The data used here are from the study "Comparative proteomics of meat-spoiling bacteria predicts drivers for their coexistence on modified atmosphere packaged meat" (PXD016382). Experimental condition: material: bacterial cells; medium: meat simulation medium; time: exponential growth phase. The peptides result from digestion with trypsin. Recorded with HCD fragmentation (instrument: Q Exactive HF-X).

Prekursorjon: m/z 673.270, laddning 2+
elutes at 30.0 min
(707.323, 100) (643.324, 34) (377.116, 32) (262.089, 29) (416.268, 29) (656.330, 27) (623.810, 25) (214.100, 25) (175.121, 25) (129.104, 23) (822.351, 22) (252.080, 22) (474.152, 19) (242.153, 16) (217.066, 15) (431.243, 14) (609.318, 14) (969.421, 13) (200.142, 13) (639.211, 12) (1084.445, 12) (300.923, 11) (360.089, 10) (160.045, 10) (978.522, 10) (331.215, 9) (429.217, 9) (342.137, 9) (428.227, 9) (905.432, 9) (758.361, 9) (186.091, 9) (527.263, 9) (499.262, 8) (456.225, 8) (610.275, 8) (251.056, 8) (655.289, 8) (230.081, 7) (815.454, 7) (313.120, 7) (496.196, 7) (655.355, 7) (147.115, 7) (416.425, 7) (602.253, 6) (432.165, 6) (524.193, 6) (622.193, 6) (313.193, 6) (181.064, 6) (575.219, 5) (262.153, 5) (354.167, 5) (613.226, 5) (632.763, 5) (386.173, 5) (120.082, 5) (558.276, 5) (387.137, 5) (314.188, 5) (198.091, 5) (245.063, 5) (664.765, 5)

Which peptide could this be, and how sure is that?
M[Oxidation]NDFDPSNM[Oxidation]SR
Match confidence: 99%

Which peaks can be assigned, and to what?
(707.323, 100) [y(6)] (643.324, 34) [y(6)-CH4SO] (377.116, 32) [b(3)] (262.089, 29) [b(2)] (416.268, 29) [?] (656.330, 27) [?] (623.810, 25) [?] (214.100, 25) [?] (175.121, 25) [y(1)] (129.104, 23) [?] (822.351, 22) [y(7)] (252.080, 22) [?] (474.152, 19) [?] (242.153, 16) [?] (217.066, 15) [?] (431.243, 14) [?] (609.318, 14) [?] (969.421, 13) [y(8)] (200.142, 13) [?] (639.211, 12) [b(5)] (1084.445, 12) [y(9)] (300.923, 11) [?] (360.089, 10) [b(3)-NH3] (160.045, 10) [?] (978.522, 10) [?] (331.215, 9) [?] (429.217, 9) [?] (342.137, 9) [?] (428.227, 9) [?] (905.432, 9) [?] (758.361, 9) [?] (186.091, 9) [?] (527.263, 9) [?] (499.262, 8) [?] (456.225, 8) [?] (610.275, 8) [?] (251.056, 8) [?] (655.289, 8) [?] (230.081, 7) [?] (815.454, 7) [?] (313.120, 7) [b(3)-CH4SO] (496.196, 7) [?] (655.355, 7) [?] (147.115, 7) [?] (416.425, 7) [?] (602.253, 6) [?] (432.165, 6) [?] (524.193, 6) [?] (622.193, 6) [b(5)-NH3] (313.193, 6) [?] (181.064, 6) [?] (575.219, 5) [b(5)-CH4SO] (262.153, 5) [y(2)] (354.167, 5) [y(6)²⁺] (613.226, 5) [?] (632.763, 5) [?] (386.173, 5) [?] (120.082, 5) [imm F] (558.276, 5) [?] (387.137, 5) [?] (314.188, 5) [?] (198.091, 5) [b(2)-CH4SO] (245.063, 5) [b(2)-NH3] (664.765, 5) [?]

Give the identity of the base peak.
The signal at m/z 707.323 corresponds to y(6), namely the last 6 residues (PSNMSR), charge 1+.